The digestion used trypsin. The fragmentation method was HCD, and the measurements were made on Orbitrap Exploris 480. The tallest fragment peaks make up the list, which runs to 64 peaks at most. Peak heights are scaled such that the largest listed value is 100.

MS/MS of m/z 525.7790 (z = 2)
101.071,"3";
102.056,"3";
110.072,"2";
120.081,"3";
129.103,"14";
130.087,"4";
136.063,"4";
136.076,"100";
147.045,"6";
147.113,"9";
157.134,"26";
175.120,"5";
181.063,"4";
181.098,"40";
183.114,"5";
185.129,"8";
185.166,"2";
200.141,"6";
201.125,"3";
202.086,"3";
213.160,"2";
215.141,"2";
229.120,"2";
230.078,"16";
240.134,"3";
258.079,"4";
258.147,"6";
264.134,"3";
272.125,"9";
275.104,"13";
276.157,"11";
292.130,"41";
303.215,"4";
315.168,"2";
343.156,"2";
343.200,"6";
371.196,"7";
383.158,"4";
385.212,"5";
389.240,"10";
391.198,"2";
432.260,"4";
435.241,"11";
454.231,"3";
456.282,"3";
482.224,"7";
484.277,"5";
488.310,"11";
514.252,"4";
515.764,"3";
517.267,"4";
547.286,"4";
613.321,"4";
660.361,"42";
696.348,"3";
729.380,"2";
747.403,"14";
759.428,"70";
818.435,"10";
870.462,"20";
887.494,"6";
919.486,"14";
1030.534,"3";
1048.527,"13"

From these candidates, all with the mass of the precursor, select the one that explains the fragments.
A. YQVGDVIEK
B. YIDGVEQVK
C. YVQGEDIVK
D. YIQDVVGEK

Answer: A, YQVGDVIEK.

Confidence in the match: 0.99
Ions assigned: 101.071 is immonium Q, 102.056 is immonium E, 129.103 is y1-H2O, 130.087 is y1-NH3, 136.076 is immonium Y, 147.113 is y1, 185.166 is internal-VI-CO, 213.160 is internal-VI, 258.147 is y2-H2O, 264.134 is a2, 272.125 is internal-VGD, 275.104 is b2-NH3, 276.157 is y2, 292.130 is b2, 371.196 is internal-VGDV, 385.212 is internal-GDVI, 389.240 is y3, 391.198 is b3, 435.241 is y8-H2O++, 488.310 is y4, 517.267 is p-NH3++, 660.361 is y6, 759.428 is y7, 870.462 is y8-NH3, 887.494 is y8